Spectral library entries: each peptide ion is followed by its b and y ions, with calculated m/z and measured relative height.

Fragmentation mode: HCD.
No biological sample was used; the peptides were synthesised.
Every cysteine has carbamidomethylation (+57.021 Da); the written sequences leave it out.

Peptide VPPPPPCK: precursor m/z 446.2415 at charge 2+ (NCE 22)
197.128	44	b2+
294.181	3	b3+
299.655	3	y5++
348.181	33	y6++
396.707	83	y7++
501.249	4	y4+
598.302	9	y5+
695.354	100	y6+
792.407	2	y7+

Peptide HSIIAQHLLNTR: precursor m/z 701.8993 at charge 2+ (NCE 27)
175.119	9	y1+
225.098	100	b2+
276.167	6	y2+
338.182	31	b3+
390.210	8	y3+
451.266	32	b4+
503.294	14	y4+
522.303	21	b5+
533.312	7	y9++
589.854	13	y10++
616.378	18	y5+
633.370	66	y11++
650.362	21	b6+
753.437	40	y6+
787.421	11	b7+
881.495	32	y7+
900.505	7	b8+
952.532	73	y8+
1013.589	7	b9+
1065.616	65	y9+
1178.700	52	y10+
1265.732	27	y11+

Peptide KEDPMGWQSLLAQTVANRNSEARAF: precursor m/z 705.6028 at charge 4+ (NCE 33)
166.086	22	y1+
187.090	4	b3++
237.123	11	y2+
258.145	2	b2+
373.172	13	b3+
422.687	5	b7++
464.262	14	y4+
470.225	2	b4+
475.744	1	y8++
486.716	3	b8++
530.232	11	b9++
532.765	6	y9++
568.284	21	y10++
586.774	3	b10++
593.304	3	y5+
601.265	10	b5+
617.818	26	y11++
643.316	4	b11++
658.286	18	b6+
668.342	51	y12++
678.834	2	b12++
680.336	1	y6+
732.371	64	y13++
767.890	100	y14++
794.379	3	y7+
816.413	7	y22+++
824.432	70	y15++
844.366	13	b7+
880.974	10	y16++
924.490	29	y17++
972.424	5	b8+
988.519	7	y18++
1059.456	7	b9+
1172.541	6	b10+
1285.625	1	b11+

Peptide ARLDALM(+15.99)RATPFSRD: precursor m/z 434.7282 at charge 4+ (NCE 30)
134.045	4	y1+
228.146	7	b2+
228.632	3	b4++
264.150	5	b5++
290.146	4	y2+
311.153	50	y5++
315.176	11	b8+++
320.692	2	b6++
341.230	3	b3+
372.538	5	b10+++
377.178	100	y3+
456.257	58	b4+
472.261	28	b8++
475.246	4	y8++
507.779	26	b9++
524.246	95	y4+
527.294	89	b5+
548.764	30	y9++
558.303	96	b10++
605.306	8	y10++
621.299	63	y5+
640.378	7	b6+
722.347	3	y6+

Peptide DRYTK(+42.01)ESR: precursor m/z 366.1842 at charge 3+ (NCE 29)
175.119	30	y1+
262.151	80	y2+
272.135	31	b2+
281.153	7	y4++
331.677	1	y5++
391.194	100	y3+
435.199	14	b3+
536.246	17	b4+
561.299	27	y4+
662.347	5	y5+
706.352	7	b5+

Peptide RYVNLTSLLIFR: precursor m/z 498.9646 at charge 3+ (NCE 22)
175.119	5	y1+
218.139	2	y3++
267.145	3	b4++
274.681	8	y4++
322.187	24	y2+
323.687	12	b5++
331.223	9	y5++
374.211	35	b6++
374.739	4	y6++
417.727	3	b7++
419.240	4	b3+
425.263	5	y7++
435.271	84	y3+
474.269	9	b8++
481.805	1	y8++
530.811	12	b9++
533.283	45	b4+
548.355	100	y4+
587.353	3	b10++
646.367	58	b5+
661.440	32	y5+
747.415	18	b6+
748.472	93	y6+
834.447	28	b7+
849.519	19	y7+
947.531	25	b8+
1060.615	4	b9+

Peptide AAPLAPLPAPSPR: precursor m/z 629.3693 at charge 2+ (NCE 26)
240.134	6	b3+
353.218	15	b4+
417.745	3	y8++
424.255	27	b5+
453.264	6	y9++
456.257	2	y4+
558.332	51	y11++
624.346	11	y6+
634.392	2	b7+
737.430	2	y7+
834.483	100	y8+
905.520	18	y9+
1018.604	3	y10+
1115.657	2	y11+